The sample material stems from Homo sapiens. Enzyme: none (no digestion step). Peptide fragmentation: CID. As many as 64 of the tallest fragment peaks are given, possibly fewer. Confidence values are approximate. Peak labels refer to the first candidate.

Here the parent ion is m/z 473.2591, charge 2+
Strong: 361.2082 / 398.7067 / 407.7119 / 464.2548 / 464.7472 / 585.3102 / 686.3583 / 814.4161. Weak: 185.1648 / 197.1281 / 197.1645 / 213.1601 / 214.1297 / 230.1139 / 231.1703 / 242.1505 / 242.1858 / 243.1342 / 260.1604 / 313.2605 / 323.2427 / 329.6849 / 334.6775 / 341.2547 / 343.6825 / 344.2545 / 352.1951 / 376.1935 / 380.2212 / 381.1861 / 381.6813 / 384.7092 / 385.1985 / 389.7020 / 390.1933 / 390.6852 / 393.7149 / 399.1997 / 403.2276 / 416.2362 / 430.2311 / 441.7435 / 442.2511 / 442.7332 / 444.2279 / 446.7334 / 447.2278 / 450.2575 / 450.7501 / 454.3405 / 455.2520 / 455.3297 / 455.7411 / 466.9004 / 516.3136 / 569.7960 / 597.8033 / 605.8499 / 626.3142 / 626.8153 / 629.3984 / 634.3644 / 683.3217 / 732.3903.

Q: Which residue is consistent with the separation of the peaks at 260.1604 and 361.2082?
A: The gap comes to 101.0478. The residue that fits is threonine (T), residue mass 101.0477.

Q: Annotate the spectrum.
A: 260.16 = y2 +QI, 361.21 = y3 +T, 732.39 = y7, 214.13 = b2 +GR, 385.20 = b4 +NG, 585.31 = b6 +SI, 686.36 = b7 +T, 343.68 = b7++, 814.42 = b8 +Q, 407.71 = b8++, 242.15 = y2-H2O, 243.13 = y2-NH3, 334.68 = b7-H2O++, 398.71 = b8-H2O++, 399.20 = b8-NH3++, 464.25 = p-H2O++, 464.75 = p-NH3++, 230.11 = int(TQ), 430.23 = int(SITQ)

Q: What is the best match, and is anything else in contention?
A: {"GRNGSITQI": "confident, 98%"}

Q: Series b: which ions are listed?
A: b2, b4, b6, b7 and b8.

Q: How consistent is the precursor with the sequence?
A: m/z (calc) = 473.2592; error = -0.3 ppm.

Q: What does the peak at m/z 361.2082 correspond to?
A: m/z 361.2082 is y3: the last 3 residues (TQI), charge 1+.